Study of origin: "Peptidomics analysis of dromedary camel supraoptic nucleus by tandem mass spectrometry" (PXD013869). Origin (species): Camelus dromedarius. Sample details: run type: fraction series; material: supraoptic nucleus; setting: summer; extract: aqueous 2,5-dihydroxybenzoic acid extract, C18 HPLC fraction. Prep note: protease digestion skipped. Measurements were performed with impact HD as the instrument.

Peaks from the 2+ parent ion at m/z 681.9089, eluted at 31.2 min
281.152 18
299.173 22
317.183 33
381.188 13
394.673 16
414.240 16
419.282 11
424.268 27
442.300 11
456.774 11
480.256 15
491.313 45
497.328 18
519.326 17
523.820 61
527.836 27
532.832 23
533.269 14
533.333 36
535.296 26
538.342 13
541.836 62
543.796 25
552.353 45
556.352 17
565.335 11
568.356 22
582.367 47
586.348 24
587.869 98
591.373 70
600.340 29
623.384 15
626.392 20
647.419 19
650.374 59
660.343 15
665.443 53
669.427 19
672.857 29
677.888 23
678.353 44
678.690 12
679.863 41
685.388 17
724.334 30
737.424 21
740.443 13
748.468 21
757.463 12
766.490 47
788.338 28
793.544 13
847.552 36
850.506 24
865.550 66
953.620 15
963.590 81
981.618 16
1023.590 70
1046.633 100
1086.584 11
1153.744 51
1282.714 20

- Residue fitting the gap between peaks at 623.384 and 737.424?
  The peaks are 114.040 apart, matching asparagine (N) with residue mass 114.043.

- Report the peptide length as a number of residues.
  12 residues long.

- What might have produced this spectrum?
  {"STKPVLNKLTVY": 0.99}

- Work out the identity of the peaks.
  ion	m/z
y2	281.152
y5	623.384
y6	737.424
y7	850.506
y9	1046.633
y9++	523.820
y10++	587.869
b3	317.183
b4	414.240
b6	626.392
b7	740.443
b9	981.618
b9++	491.313
b10++	541.836
b11++	591.373
b3-H2O	299.173
b10-H2O++	532.832
b11-H2O++	582.367
a9	953.620
int. KLTV	442.300
int. PVLNK	552.353
int. PVLNKL	665.443